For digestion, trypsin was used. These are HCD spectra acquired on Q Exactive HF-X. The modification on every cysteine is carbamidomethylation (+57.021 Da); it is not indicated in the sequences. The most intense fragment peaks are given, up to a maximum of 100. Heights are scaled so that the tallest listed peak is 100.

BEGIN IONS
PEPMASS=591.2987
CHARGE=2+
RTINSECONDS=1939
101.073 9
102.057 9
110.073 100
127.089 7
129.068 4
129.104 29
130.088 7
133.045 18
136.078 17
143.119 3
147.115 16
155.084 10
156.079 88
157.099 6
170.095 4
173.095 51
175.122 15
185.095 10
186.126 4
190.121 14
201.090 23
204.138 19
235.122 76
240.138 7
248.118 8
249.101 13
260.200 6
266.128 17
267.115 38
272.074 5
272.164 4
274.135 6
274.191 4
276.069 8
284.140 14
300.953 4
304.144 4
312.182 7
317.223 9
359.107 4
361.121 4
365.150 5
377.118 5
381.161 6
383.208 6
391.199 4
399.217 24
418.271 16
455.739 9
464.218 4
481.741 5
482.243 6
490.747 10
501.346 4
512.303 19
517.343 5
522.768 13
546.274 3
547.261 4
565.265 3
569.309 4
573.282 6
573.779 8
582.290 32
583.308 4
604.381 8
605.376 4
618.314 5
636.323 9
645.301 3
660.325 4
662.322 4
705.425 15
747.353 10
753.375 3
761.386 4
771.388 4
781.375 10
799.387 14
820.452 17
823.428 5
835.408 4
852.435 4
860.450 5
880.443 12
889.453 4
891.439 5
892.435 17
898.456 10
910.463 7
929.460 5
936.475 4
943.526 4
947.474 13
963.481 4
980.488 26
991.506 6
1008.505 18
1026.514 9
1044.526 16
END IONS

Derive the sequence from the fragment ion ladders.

The 2+ precursor ion, m/z 591.2987, has neutral mass 1180.583 Da.

With water plus a proton (19.018) as the starting point, the y ladder from the C-terminus reads:
y1 156.079: +137.061 = H
y2 284.140: +128.061 = Q
y3 383.208: +99.068 = V
y4 546.274: +163.066 = Y
y5 660.325: +114.051 = N
y6 747.353: +87.028 = S
y8 947.474: +200.121 = a gap consistent with L/I + S, or T + V
y9 1044.526: +97.052 = P
Delta mass, final y ion to intact peptide (MH+): 137.06 = H

b series (read from the N-terminus; start 1.007, a proton):
b2 235.122: +234.115 = a gap consistent with A + Y, or F + S, or H + P
b ion 636.323: +401.201 = unidentified residues
b ion 799.387: +163.064 = Y
b ion 898.456: +99.069 = V
b ion 1026.514: +128.058 = Q
Step from the final b ion to the whole peptide (MH+ - H2O): 137.07 = H

The steps fix HP<200.121>SNYVQH, where a mass stands for residues that they leave open.

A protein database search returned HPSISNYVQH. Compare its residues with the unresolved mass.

SI weighs 200.116, for the gap of 200.121.
The whole peptide comes to 1180.563 Da, against 1180.583 measured.

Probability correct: 99%
Peak assignments:
110.073: H immonium
156.079: y1
235.122: b2
267.115: y2-NH3
582.290: precursor-H2O 2+
1008.505: b9-H2O
266.128: y2-H2O
136.078: Y immonium
1044.526: y9
799.387: b7
284.140: y2
947.474: y8
522.768: y9 2+
880.443: b8-H2O
781.375: b7-H2O
898.456: b8
747.353: y6
185.095: int. PS
1026.514: b9
636.323: b6
101.073: Q immonium
383.208: y3
157.099: int. PS-CO
365.150: int. SNY
929.460: y8-H2O
618.314: b6-H2O
464.218: int. SNYV
304.144: b3-H2O
660.325: y5
771.388: a7
662.322: int. PSISNY
546.274: y4